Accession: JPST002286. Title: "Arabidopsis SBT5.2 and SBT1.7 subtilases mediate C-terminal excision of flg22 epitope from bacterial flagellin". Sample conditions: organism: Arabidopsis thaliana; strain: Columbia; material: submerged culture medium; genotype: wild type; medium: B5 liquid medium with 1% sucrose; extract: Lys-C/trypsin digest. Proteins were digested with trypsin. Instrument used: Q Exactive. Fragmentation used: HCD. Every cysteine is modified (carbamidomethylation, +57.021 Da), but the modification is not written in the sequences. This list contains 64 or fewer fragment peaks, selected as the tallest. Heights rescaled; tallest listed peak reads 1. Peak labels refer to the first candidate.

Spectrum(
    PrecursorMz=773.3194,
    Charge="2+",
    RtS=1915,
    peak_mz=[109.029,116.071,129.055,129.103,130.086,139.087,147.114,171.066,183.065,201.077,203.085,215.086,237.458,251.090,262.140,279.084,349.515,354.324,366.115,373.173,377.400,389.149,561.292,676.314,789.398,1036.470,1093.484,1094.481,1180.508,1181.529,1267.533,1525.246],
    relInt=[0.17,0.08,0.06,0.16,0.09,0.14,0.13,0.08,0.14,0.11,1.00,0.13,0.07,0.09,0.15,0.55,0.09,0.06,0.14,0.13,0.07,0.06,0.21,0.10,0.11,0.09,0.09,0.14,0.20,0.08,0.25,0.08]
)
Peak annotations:
m/z 147.114: y1+
m/z 262.140: y2+
m/z 561.292: y5+
m/z 676.314: y6+
m/z 789.398: y7+
m/z 1036.470: y9+
m/z 1093.484: y10+
m/z 1180.508: y11+
m/z 1267.533: y12+
m/z 279.084: b2+
m/z 366.115: b3+
m/z 129.103: y1-H2O+
m/z 130.086: y1-NH3+
m/z 373.173: y3-H2O+
m/z 215.086: b2-CH4SO+
m/z 389.149: b4-CH4SO+
m/z 251.090: a2+
Best hit: MM[Oxidation]SSGSCLDGLEDK 0.50; or M[Oxidation]MSSGSCLDGLEDK 0.40